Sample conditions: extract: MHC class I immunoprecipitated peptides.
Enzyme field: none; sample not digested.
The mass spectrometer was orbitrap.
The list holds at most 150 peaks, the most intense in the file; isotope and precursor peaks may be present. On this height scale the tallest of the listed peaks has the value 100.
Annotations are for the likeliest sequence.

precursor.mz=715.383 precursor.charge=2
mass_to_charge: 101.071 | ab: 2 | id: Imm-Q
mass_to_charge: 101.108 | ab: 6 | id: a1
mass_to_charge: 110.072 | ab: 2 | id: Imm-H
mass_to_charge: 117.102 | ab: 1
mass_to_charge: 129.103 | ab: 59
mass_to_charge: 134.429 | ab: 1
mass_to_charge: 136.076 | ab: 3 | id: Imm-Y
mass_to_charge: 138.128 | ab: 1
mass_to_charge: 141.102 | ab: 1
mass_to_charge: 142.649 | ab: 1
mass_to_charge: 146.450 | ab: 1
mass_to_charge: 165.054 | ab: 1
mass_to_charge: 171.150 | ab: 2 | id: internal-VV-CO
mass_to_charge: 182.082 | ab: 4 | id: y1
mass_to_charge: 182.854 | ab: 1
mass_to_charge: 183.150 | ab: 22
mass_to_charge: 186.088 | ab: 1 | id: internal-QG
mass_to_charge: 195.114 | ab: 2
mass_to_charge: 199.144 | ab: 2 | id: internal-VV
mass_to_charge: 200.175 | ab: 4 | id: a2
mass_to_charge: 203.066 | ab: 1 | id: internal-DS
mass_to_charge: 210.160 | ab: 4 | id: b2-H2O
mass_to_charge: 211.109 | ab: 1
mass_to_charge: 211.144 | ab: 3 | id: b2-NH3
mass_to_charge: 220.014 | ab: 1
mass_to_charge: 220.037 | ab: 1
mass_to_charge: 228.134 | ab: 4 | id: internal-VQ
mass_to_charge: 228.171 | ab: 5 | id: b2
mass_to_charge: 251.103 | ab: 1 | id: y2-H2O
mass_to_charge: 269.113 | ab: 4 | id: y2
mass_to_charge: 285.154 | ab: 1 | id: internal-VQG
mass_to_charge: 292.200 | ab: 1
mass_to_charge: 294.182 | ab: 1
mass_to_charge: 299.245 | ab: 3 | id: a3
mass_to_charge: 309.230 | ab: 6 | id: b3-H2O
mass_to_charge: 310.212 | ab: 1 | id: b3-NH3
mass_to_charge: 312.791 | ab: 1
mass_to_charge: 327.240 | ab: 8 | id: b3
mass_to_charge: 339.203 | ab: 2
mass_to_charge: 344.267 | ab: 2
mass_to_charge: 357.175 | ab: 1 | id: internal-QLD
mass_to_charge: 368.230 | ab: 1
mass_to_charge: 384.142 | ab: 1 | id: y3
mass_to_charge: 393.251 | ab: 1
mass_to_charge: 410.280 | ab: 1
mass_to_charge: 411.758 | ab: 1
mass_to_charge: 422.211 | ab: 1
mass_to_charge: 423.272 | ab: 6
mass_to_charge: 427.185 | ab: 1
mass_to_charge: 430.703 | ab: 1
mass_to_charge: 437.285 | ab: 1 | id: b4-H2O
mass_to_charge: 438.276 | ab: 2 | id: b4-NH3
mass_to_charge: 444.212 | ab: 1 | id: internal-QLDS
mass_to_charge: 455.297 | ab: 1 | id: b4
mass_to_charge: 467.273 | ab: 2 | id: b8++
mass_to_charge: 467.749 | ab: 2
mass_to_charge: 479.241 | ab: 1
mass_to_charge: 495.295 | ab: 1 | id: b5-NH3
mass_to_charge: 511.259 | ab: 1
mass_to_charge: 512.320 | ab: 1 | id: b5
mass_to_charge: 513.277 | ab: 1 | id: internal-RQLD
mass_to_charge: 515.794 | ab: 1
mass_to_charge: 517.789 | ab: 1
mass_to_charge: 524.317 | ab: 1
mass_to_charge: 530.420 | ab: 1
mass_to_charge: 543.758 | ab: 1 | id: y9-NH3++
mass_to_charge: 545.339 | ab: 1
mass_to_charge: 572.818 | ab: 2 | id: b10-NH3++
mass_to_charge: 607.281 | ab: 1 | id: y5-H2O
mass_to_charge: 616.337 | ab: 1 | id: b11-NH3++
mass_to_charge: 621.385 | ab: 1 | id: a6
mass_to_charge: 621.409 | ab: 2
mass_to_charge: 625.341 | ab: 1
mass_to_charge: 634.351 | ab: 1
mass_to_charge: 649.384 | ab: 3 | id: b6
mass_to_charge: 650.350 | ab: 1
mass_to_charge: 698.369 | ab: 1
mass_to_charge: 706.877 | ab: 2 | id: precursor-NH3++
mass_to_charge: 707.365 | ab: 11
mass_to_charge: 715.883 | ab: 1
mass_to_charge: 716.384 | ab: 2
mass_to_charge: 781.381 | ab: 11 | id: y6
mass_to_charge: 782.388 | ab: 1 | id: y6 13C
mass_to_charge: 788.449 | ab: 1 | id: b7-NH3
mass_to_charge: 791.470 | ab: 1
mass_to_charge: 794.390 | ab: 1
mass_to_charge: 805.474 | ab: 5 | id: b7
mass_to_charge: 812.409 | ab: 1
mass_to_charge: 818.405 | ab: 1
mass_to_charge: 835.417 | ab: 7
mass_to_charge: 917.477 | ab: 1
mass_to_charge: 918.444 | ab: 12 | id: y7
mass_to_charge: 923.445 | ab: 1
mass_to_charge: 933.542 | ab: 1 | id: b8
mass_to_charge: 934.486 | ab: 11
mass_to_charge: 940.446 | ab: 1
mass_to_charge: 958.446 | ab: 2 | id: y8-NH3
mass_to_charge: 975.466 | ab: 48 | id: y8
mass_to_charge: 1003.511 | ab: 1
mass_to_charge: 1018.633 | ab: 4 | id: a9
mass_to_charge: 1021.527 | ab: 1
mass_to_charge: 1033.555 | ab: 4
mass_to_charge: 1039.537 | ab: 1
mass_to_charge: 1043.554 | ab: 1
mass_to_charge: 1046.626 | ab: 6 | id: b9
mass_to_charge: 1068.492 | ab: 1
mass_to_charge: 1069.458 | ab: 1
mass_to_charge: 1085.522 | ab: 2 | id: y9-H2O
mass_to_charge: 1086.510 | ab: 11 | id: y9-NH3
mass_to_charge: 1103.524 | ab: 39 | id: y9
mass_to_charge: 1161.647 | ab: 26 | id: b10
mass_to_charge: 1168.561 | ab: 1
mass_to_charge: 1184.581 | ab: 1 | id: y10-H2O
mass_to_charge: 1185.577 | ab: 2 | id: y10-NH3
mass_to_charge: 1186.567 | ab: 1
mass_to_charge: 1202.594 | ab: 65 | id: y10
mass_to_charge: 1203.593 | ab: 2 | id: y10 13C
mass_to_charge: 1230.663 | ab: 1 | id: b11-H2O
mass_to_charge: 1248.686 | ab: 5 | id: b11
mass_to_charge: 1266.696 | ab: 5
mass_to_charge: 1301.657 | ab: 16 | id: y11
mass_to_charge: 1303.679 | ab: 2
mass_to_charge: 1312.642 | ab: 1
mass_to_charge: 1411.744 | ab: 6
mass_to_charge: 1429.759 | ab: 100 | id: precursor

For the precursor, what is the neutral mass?
Multiplying (m/z − 1.00728) by 2 gives a neutral mass of 1428.751 Da.

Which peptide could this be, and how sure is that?
KVVQGHRQLDSY
Assignment confidence: 99%

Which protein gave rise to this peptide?
Ubiquitin-like modifier-activating enzyme 1 (UBA1, P22314), residues 911 to 922.

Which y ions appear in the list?
y1, y2, y3, y6, y7, y8, y9, y10 and y11.

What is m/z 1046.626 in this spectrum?
m/z 1046.626 corresponds to b9, i.e. the first 9 residues (KVVQGHRQL), charge 1+.